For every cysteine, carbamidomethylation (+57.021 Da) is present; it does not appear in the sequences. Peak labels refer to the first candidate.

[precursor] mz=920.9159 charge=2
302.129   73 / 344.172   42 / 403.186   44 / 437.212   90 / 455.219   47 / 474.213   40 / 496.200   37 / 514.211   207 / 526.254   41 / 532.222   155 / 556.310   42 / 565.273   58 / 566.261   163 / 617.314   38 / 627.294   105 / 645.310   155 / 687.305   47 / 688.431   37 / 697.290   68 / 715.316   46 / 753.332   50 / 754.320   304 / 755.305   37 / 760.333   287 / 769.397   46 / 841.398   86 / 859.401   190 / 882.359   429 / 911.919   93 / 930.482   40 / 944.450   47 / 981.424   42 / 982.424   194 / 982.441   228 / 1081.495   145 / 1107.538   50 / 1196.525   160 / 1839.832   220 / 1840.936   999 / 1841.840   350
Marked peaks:
302.129 → b3
403.186 → b4
437.212 → y3
514.211 → b5-18
532.222 → b5
566.261 → y4
617.314 → a6
627.294 → b6-18
645.310 → b6
697.290 → y5
754.320 → y6
760.333 → b7
841.398 → b8-18
859.401 → b8
911.919 → p-18^2
982.424 → y8
1081.495 → y9
1196.525 → y10
Best hit: TAETELDVVEGMQ[+0.9840]FDR (prob. 80%)

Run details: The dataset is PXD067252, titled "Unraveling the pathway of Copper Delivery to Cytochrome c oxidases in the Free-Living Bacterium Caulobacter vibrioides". In terms of species, the sample is from Caulobacter vibrioides NA1000. Sample conditions: strain: NA1000; material: whole cells. Proteolysis: trypsin. Analysis was carried out on timsTOF Pro.